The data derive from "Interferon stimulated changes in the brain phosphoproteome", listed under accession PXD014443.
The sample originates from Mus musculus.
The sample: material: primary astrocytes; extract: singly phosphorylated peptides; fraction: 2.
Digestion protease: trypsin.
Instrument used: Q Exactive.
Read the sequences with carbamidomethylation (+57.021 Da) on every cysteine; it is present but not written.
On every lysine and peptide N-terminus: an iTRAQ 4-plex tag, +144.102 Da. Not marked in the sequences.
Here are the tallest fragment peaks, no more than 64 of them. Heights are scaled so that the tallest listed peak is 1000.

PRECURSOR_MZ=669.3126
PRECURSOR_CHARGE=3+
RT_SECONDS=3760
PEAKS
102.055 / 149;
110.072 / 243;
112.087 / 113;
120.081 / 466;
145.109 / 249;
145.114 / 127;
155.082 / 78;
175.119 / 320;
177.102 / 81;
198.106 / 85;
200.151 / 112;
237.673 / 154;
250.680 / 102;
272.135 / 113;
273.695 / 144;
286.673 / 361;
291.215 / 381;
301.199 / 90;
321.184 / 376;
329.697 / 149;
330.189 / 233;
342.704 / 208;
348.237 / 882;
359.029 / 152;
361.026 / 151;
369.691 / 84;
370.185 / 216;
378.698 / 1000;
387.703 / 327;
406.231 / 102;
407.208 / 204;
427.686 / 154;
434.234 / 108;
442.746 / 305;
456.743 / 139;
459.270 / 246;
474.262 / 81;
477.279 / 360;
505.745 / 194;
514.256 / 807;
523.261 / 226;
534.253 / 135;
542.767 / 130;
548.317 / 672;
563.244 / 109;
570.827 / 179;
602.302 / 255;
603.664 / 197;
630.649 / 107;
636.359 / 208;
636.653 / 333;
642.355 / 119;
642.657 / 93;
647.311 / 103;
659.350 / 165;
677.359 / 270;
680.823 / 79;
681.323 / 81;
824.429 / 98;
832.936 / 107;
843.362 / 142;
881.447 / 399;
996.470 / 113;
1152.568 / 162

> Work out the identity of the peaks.
291.215 is y1 +K; 348.237 is y2 +G; 477.279 is y3 +E; 548.317 is y4 +A; 677.359 is y5 +E; 824.429 is y6 +F; 881.447 is y7 +G; 996.470 is y8 +D; 1152.568 is y10 +GV; 286.673 is b3++ +RRD; 427.686 is b5++ +S(ph)D; 563.244 is b8++ +GVD; 459.270 is y3-H2O; 659.350 is y5-H2O; 321.184 is b4-H3PO4++; 378.698 is b5-H3PO4++; 407.208 is b6-H3PO4++; 456.743 is b7-H3PO4++; 514.256 is b8-H3PO4++; 542.767 is b9-H3PO4++; 680.823 is b11-H3PO4++; 636.653 is precursor-H3PO4+++; 272.135 is int. RD; 102.055 is immonium E; 112.087 is immonium R-NH3; 120.081 is immonium F; 145.109 is cleaved tag; 681.323 is b11-H3PO4++ iso1

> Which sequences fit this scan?
RRDS(ph)DGVDGFEAEGK
Confidence: 0.99

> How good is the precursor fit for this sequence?
That is an error of +0.7 ppm, since the calculated m/z is 669.3121.